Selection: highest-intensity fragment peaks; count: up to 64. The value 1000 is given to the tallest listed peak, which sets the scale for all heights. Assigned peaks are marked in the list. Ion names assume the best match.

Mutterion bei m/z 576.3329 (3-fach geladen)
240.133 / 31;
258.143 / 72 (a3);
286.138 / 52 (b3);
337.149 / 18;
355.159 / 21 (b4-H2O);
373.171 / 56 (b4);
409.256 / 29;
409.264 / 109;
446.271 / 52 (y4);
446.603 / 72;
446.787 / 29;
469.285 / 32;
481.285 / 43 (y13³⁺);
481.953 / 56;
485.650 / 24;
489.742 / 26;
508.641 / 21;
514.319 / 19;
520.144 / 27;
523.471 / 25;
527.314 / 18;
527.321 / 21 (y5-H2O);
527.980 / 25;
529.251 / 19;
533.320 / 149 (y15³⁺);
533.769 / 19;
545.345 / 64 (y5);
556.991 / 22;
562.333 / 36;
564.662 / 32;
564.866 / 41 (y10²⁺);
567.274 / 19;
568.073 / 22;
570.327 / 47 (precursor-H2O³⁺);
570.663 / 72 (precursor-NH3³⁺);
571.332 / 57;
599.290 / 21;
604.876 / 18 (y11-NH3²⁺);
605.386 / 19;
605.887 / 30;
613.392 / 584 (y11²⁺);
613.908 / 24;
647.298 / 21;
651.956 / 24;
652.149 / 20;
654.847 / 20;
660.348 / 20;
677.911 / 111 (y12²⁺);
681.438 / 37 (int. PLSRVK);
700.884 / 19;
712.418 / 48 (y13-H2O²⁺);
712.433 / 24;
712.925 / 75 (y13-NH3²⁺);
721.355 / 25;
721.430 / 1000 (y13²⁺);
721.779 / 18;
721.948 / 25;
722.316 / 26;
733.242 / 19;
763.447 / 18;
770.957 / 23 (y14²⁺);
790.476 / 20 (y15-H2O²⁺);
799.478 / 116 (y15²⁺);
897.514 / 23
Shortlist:
* (+42.01)-SGVSEPLSRVKVGTLR | 99%
Elemental formula: C74H131N23O24 | Theoretical neutral mass: 1725.9737 Da | Precursor error: +1.8 ppm | From protein: Protein-tyrosine kinase 2-beta (Ptk2b, Q9QVP9) | Observed mass: 1725.977 Da

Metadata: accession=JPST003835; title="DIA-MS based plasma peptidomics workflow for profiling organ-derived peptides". Sample origin: Mus musculus. Experimental condition: material: hippocampus; extract: endogenous peptide extract. No digest: the peptides were measured without adding a protease. Acquired on timsTOF HT.